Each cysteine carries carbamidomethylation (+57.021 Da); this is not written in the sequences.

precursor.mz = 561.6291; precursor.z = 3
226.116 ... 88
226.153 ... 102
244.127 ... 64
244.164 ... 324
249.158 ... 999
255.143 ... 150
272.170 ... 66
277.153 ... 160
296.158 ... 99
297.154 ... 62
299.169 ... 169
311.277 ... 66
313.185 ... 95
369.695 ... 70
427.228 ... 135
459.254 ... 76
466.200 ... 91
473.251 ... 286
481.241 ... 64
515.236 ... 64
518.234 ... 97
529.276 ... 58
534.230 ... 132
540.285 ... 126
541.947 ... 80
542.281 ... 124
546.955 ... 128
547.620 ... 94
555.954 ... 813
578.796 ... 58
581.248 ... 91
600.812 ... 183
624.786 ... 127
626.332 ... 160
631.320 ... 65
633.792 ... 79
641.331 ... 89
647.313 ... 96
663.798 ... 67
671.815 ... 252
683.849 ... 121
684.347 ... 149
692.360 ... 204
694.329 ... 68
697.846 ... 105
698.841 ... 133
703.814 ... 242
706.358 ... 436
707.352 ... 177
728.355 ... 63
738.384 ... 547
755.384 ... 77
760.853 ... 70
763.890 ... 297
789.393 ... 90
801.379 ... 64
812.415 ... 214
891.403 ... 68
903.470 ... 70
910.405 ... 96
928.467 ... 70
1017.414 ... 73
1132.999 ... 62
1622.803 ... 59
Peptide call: RLNNQYRPTGPNPR
Confidence: 99%
Molecular formula: C71H115N27O21 | Precursor mass error: -6.3 ppm | Bonds covered: 9 of 13 | From protein: Myeloperoxidase (Mpo, P11247) | Location: 485-498 | Protein's organism: Mus musculus | Specificity: one end was not made by the enzyme | Stretches of unproven order: N3-Q5, P11-N12, P13-R14
Annotated peaks: 555.954 = precursor-NH3+++, 738.384 = y7, 706.358 = b12++, 763.890 = y13++, 473.251 = b7++, 600.812 = b10++, 707.352 = y12++, 626.332 = b5, 255.143 = y2-NH3, 698.841 = y12-NH3++, 540.285 = y5, 697.846 = b12-NH3++, 789.393 = b6, 641.331 = y6, 369.695 = y7++, 928.467 = b7-NH3, 272.170 = y2, 529.276 = y9++

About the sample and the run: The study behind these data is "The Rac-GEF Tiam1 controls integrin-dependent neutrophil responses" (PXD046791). Organism of origin: Mus musculus. Sample details: material: neutrophils; treatment: fMLP; bait GST-Rac1-G15A; extract: GST-Rac1-G15A pull-down, high-pH reversed-phase fractions. The digesting enzyme was trypsin. Which instrument and fragmentation? Orbitrap Fusion Lumos and HCD.